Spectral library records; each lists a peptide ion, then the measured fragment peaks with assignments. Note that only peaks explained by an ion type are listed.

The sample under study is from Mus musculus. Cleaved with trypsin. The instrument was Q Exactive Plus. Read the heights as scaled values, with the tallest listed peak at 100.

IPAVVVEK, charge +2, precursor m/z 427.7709
70.07	76	imm(P)
72.08	14	imm(V)
84.05	2	imm(E-H2O)
84.08	9	imm(K-NH3)
86.10	100	imm(L/I)
101.11	1	imm(K)
102.06	5	imm(E)
129.10	14	y1-H2O
130.09	7	y1-NH3
141.10	15	internal PA-CO
147.11	15	y1
169.10	28	internal PA
171.15	2	internal VV-CO
183.15	9	a2
199.14	2	internal VV
211.14	10	b2
258.14	6	y2-H2O
268.16	15	internal PAV
270.18	6	internal AVV
276.15	10	y2
367.23	17	internal PAVV
371.23	57	y7²⁺
375.22	13	y3
466.30	7	internal PAVVV
474.29	16	y4
573.36	24	y5
595.34	4	internal PAVVVE
644.40	31	y6
741.45	24	y7
Assignment confidence: almost certain

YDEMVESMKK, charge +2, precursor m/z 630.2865
102.06	11	imm(E)
104.05	5	imm(M)
129.10	53	y1-H2O
130.09	14	y1-NH3
136.08	100	imm(Y)
147.11	21	y1
231.12	3	internal MV
245.08	13	internal DE
251.10	28	a2
260.14	3	internal MK
261.09	5	b2-H2O
275.21	6	y2
279.10	41	b2
376.11	9	internal DEM
408.14	20	b3
493.28	5	y4
604.31	6	y5-H2O
622.32	23	y5
721.39	28	y6
852.43	27	y7
981.47	26	y8
1096.49	19	y9
Assignment confidence: almost certain

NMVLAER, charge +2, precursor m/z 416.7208
72.08	92	imm(V)
84.04	9	imm(E-H2O)
86.10	100	imm(L/I)
87.06	29	a1
102.06	7	imm(E)
104.05	13	imm(M)
112.09	8	imm(R-NH3)
158.09	85	y1-NH3
175.12	64	y1
218.10	36	a2
246.09	15	b2
345.16	5	b3
375.20	18	y3
488.28	56	y4
587.35	52	y5
Assignment confidence: highly likely